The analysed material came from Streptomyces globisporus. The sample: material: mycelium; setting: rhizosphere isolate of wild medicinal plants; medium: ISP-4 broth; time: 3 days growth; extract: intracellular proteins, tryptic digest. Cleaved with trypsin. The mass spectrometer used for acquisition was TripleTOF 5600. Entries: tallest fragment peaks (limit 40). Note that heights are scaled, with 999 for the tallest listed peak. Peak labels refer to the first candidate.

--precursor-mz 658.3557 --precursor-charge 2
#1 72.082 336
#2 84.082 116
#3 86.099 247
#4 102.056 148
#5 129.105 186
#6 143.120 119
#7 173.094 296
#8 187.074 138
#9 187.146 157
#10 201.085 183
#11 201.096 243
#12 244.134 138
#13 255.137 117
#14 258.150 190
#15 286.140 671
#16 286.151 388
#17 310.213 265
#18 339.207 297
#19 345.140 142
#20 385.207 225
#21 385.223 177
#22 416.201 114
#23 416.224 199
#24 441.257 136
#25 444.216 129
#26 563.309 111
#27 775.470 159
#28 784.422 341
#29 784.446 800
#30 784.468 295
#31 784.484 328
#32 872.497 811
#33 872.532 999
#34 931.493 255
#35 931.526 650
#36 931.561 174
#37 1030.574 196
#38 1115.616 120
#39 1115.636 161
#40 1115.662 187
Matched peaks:
y7	775.470
y8	872.532
y11	1115.662
b2	201.085
b4	345.140
b5	444.216
a2	173.094
int(VPI)	310.213
int(PIVM)	441.257
imm V	72.082
imm K-NH3	84.082
imm L/I	86.099
imm E	102.056
Ranking:
- AESGVPIVMLTAK (90%)
Modifications: none | Elemental formula: C58H102N14O18S | Calculated monoisotopic mass: 1314.7217 Da | Error: -18.9 ppm | Intensity explained: 31% | Order not fixed by the main ion series: A1-E2, S3-G4, I7-K13